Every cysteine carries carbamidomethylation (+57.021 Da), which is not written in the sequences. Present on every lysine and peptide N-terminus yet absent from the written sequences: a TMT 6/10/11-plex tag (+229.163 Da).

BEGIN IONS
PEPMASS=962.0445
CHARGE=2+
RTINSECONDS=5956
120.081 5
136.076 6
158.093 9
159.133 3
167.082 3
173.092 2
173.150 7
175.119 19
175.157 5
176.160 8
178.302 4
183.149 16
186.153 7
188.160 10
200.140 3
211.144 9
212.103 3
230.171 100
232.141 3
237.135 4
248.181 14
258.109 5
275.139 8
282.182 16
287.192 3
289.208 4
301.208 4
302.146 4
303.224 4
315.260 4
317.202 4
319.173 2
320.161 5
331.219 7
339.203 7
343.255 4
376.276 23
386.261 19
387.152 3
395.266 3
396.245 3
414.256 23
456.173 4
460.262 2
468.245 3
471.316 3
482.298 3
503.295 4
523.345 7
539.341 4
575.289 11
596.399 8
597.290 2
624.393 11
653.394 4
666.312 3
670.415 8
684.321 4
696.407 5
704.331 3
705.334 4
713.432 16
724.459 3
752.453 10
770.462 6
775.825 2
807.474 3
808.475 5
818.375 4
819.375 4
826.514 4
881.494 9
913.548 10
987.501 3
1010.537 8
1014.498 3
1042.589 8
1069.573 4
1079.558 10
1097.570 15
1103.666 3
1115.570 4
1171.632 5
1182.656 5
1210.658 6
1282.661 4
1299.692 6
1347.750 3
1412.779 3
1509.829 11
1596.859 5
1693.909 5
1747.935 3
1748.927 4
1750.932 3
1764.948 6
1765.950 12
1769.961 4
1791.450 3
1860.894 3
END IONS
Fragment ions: 175.119 y1, 232.141 y2, 319.173 y3, 503.295 y5, 713.432 y7, 826.514 y8, 913.548 y9, 1042.589 y10, 1171.632 y11, 1299.692 y12, 1412.779 y13, 1509.829 y14, 1596.859 y15, 414.256 b2, 624.393 b4, 752.453 b5, 881.494 b6, 1010.537 b7, 1097.570 b8, 1210.658 b9, 158.093 y1-17, 302.146 y3-17, 696.407 y7-17, 1282.661 y12-17, 396.245 b2-18, 1079.558 b8-18, 386.261 a2, 596.399 a4, 724.459 a5, 1069.573 a8, 1182.656 a9, 282.182 internal PIA, 339.203 internal PIQ, 387.152 internal QEE, 395.266 internal IPIA, 468.245 internal PIQE, 482.298 internal PIALS, 597.290 internal PIQEE, 684.321 internal PIQEES, 230.171 cleaved tag
ID: PSPIQEESIPIALSGR (99%)
Elemental formula: C82[13C]4H144N21[15N]O27
Monoisotopic mass: 1922.0676 Da
Precursor error: +3.6 ppm
Matched intensity: 55%
Measured neutral mass: 1922.074 Da

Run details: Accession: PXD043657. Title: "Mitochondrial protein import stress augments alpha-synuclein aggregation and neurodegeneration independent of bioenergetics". The sample derives from Mus musculus. The protease used was trypsin. The experiment used Orbitrap Fusion Lumos as its mass spectrometer.